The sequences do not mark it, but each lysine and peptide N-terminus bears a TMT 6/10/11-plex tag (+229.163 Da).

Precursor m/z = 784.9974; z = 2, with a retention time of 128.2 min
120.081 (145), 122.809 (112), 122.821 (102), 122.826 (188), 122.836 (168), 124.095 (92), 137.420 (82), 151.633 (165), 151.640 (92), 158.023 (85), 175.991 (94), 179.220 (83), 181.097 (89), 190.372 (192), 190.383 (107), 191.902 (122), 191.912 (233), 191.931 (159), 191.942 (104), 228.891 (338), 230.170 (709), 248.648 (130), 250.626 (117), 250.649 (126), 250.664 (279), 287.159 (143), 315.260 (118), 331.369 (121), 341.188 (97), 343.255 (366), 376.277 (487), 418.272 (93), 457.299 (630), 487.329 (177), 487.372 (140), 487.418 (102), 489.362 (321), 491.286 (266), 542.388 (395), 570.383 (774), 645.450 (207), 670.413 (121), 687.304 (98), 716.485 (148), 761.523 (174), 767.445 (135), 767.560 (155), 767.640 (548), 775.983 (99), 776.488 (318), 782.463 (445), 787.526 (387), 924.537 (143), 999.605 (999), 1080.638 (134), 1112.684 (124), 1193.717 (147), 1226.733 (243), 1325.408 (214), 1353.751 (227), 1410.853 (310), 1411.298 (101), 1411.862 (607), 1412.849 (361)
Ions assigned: 230.170 -> tag ion; 315.260 -> a(1); 343.255 -> b(1); 376.277 -> y(1); 457.299 -> b(2); 489.362 -> y(2); 542.388 -> a(3); 570.383 -> b(3); 645.450 -> y(4); 716.485 -> y(5); 775.983 -> prec-H2O++; 776.488 -> prec-NH3++; 782.463 -> b(5); 787.526 -> y(6); 924.537 -> b(7); 999.605 -> y(8); 1080.638 -> b(9); 1112.684 -> y(9); 1193.717 -> b(10); 1226.733 -> y(10)
Best candidate: LNLPDAAGVLK
Chance of being right: 99%
Lower-ranked matches: none
Modifications: only the fixed ones
Chemical formula: C66[13C]8H127N15[15N]2O19
Theoretical neutral mass: 1567.9703 Da
Error: +6.3 ppm
Cleavages seen: 8 of 10
Neutral mass: 1567.980 Da

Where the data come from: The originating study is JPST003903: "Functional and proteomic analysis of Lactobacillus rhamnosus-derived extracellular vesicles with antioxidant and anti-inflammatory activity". Organism: Lacticaseibacillus rhamnosus. Recorded for this sample: strain: BS-Pro-8 (KCTC 15876BP); material: bacterial vesicles (extracellular vesicles and cell-derived vesicles, pooled); method: TMT 6-plex, nano-LC C18, Orbitrap Exploris 480; tmt channels: extracellular vesicles and cell-derived vesicles. The digest was prepared with trypsin. The data were collected using HCD fragmentation.